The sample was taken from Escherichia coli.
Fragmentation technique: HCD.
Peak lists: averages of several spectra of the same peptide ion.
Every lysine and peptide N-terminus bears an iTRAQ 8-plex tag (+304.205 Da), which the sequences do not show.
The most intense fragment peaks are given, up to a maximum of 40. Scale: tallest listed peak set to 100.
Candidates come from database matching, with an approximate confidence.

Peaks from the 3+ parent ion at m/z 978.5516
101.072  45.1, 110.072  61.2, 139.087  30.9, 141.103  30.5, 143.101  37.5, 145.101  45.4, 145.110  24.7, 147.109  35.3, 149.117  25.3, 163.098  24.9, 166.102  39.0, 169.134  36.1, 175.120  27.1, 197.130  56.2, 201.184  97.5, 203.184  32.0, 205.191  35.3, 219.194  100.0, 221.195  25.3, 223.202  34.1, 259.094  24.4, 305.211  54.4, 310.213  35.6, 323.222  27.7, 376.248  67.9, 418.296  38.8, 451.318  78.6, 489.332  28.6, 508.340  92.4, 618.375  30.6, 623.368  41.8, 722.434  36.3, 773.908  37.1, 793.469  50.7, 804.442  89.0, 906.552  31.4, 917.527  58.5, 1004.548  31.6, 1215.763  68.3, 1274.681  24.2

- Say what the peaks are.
  451.318 y1 +K, 508.340 y2 +G, 623.368 y3 +D, 722.434 y4 +V, 793.469 y5 +A, 906.552 y6 +L, 1215.763 y9 +PVL, 376.248 b1 +A, 489.332 b2 +I, 618.375 b3 +E, 804.442 b5 +AD, 917.527 b6 +I, 1004.548 b7 +S, 1274.681 b10 +AQA, 169.134 int(PV-CO), 197.130 int(PV), 310.213 int(PVL), 101.072 immonium Q, 305.211 whole tag

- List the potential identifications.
  1. AIEADISAQASQGATPVLLAVDGK, probability 99%